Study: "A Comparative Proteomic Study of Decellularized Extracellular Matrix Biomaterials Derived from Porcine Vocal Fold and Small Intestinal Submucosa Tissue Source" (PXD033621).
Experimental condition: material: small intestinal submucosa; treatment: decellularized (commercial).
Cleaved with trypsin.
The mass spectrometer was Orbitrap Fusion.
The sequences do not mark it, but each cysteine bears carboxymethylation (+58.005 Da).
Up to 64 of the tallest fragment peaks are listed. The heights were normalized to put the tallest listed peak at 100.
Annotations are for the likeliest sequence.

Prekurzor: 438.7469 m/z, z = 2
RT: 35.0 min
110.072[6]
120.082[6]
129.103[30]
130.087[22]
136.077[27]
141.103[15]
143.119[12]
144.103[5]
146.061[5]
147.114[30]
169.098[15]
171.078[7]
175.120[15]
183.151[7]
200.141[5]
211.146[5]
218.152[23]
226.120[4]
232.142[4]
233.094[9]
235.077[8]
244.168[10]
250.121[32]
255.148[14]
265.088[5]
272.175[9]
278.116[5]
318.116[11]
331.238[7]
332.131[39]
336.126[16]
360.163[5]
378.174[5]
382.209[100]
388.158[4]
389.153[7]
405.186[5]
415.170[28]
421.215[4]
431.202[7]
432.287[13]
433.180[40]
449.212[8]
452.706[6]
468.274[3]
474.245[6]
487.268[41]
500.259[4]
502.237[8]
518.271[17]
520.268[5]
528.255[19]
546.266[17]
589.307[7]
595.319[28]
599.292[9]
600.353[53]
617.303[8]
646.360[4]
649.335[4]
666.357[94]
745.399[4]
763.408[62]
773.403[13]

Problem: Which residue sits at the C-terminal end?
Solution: That is lysine (K).

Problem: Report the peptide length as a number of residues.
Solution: Length: 8 residues.

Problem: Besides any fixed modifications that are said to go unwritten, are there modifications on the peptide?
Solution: Yes, modified as follows: dioxidation on M4.

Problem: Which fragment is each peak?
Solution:
ion	m/z
y1 +K	147.114
y2 +A	218.152
y3 +I	331.238
y4 +T	432.287
y5 +M[Dioxidation]	595.319
y6 +A	666.357
y7 +P	763.408
y7++	382.209
b2 +IP	211.146
b5 +AM[Dioxidation]T	546.266
y1-H2O	129.103
y1-NH3	130.087
y2-H2O	200.141
y6-NH3	649.335
y7-H2O	745.399
b5-H2O	528.255
a2	183.151
a5	518.271
PA-CO internal	141.103
PA internal	169.098
AM[Dioxidation] internal	235.077
M[Dioxidation]T internal	265.088
AM[Dioxidation]T-H2O internal	318.116
PAM[Dioxidation] internal	332.131
AM[Dioxidation]T internal	336.126
M[Dioxidation]TI-H2O internal	360.163
M[Dioxidation]TI internal	378.174
PAM[Dioxidation]T internal	433.180
AM[Dioxidation]TI internal	449.212
PAM[Dioxidation]TIA internal	617.303

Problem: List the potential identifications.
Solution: IPAM[Dioxidation]TIAK [90%]

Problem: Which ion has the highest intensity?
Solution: Identity of m/z 382.209: y7++ - the last 7 residues (PAMTIAK), charge 2+.

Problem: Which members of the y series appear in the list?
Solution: y1, y2, y3, y4, y5, y6 and y7.

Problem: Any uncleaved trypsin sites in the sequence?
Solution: Zero.

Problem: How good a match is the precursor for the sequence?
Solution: From the calculated m/z, 438.7466, an error of +0.7 ppm follows.